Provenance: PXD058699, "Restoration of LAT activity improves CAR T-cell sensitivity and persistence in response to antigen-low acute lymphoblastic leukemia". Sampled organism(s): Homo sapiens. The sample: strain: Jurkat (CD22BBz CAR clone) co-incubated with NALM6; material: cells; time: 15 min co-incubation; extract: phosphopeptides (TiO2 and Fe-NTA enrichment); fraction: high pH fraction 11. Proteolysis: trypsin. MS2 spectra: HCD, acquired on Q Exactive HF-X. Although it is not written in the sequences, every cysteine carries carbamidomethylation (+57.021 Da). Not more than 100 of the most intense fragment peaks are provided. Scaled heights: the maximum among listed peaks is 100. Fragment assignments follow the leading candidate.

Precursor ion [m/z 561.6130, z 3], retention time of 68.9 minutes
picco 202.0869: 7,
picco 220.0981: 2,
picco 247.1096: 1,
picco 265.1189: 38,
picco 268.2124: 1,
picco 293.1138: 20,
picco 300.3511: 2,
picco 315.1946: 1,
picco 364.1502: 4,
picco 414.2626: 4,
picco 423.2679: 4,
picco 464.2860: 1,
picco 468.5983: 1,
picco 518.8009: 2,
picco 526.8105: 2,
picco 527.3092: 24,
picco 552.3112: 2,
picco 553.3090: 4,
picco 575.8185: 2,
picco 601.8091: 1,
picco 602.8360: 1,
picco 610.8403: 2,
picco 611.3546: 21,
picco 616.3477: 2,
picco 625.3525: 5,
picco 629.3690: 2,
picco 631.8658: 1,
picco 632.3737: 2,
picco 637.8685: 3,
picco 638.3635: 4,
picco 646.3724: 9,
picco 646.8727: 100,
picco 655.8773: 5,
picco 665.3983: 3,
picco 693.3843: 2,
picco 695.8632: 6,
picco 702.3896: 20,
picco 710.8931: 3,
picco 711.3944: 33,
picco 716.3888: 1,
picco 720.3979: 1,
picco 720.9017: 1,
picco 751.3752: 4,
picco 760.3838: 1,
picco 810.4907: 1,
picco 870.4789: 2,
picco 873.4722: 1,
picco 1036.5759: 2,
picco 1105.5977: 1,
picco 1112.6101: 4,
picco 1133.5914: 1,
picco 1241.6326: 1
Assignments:
265.1189: a2
293.1138: b2
364.1502: b3
414.2626: y6^2
423.2679: y3
518.8009: y8-17^2
527.3092: y8^2
552.3112: y4
601.8091: y9-18^2
611.3546: y10-98^2
646.8727: y11-98^2
665.3983: y5
695.8632: y11^2
711.3944: y12-98^2
751.3752: y12-18^2
760.3838: y12^2
810.4907: y6-17
Peptide: YEAVS(ph)PER(+6)LELER(+6)
Confidence: confident
Modified residues: phosphorylation on S5, a heavy SILAC label on R8 and a heavy SILAC label on R13 | Formula: C57[13C]12H112N19O27P | Precursor mass error: +3.4 ppm | Protein match: Mastermind-like protein 1 (MAML1, Q92585) | Protein positions: 41-53 | Taxon: Homo sapiens | Precursor neutral mass: 1681.817 Da | Order not fixed by the main ion series: V4-S5, P6-E7, L11-R13